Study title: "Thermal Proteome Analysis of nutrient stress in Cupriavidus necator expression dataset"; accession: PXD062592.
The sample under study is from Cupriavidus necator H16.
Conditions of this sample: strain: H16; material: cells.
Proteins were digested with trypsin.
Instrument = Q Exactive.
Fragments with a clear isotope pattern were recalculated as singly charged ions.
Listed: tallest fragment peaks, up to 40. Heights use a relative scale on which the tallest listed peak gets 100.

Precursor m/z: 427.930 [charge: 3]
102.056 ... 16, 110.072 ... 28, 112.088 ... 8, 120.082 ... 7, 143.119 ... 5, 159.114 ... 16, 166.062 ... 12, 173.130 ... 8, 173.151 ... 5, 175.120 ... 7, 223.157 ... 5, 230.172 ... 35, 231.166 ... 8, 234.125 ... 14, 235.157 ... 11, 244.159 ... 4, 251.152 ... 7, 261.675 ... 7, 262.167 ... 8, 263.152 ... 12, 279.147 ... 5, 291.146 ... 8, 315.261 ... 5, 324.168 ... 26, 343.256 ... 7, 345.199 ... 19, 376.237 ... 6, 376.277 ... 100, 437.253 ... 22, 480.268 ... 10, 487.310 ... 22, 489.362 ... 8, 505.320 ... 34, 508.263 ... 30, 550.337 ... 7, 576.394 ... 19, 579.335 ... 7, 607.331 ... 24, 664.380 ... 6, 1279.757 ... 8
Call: [TMT6plex]-DYVVSIK[TMT6plex], firm
Molecular formula: C54[13C]8H102N10[15N]2O16
Monoisotopic mass: 1280.7746 Da
Share of listed intensity explained: 42%
Backbone bonds with an ion: 6 of 6
Protein: Isocitrate dehydrogenase [NADP] (icd1, Q0K790)
Taxon: Cupriavidus necator
Matched peaks:
mz,ion
376.277,y1+
489.362,y2+
576.394,y3+
345.199,b1+
508.263,b2+
607.331,b3+
480.268,a2+
579.335,a3+
230.172,intact tag